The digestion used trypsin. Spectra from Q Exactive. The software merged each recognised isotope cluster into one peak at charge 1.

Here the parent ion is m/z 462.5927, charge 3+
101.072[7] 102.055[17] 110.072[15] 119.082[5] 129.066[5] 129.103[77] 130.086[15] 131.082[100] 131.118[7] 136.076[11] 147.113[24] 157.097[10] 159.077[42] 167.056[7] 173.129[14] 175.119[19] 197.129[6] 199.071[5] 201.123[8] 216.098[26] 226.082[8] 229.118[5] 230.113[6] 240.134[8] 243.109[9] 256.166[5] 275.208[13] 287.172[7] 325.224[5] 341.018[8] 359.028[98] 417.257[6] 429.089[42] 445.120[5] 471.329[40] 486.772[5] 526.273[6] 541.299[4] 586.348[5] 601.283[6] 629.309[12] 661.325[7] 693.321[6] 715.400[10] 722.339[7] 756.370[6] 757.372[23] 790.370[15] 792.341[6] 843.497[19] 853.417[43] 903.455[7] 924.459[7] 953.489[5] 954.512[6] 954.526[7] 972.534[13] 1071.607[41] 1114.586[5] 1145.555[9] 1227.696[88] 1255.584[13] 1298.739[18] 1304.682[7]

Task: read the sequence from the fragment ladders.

The 3+ precursor ion, m/z 462.5927, has neutral mass 1384.756 Da.

y series, C-terminal end first, starting from the mass of water plus a proton (19.018):
y1 147.113: +128.095 = K
y2 275.208: +128.095 = K
y4 471.329: +196.121 = a gap that could be P + V
y6 715.400: +244.071 = a gap that could be D + E, or M(+15.99) + P
y7 843.497: +128.097 = K
y8 972.534: +129.037 = E
y9 1071.607: +99.073 = V
y 1227.696: +156.089 = a gap that could be R, or G + V
y 1298.739: +71.043 = A
From the last y ion up to MH+: 87.02 = S

b ions: N-terminus first, starting mass one proton (1.007):
b2 159.077: +158.070 = a gap that could be A + S, or G + T
b3 216.098: +57.021 = G

Between the cleavages of b 216.098 and y 1071.607, by the precursor mass: 99.07 = V

So far the sequence reads SAGVVEK[244.071][196.121]KK, with masses in place of the unread parts.

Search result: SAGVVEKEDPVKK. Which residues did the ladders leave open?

244.071 = ED (calculated 244.070)
196.121 = PV (calculated 196.121)
The peptide's calculated mass is 1384.756 Da.

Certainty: high
Matched peaks: internal AG-CO at 101.072, imm. E at 102.055, internal AG at 129.066, y1-H2O at 129.103, y1-NH3 at 130.086, a2 at 131.082, y1 at 147.113, internal GV at 157.097, b2 at 159.077, internal PV at 197.129, internal VE-CO at 201.123, b3 at 216.098, internal VE at 229.118, internal GVV at 256.166, y2 at 275.208, internal PVK at 325.224, y4 at 471.329, y8²⁺ at 486.772, y6 at 715.400, y7 at 843.497, y8-H2O at 954.526, y8 at 972.534, y9 at 1071.607, y11 at 1227.696, y12 at 1298.739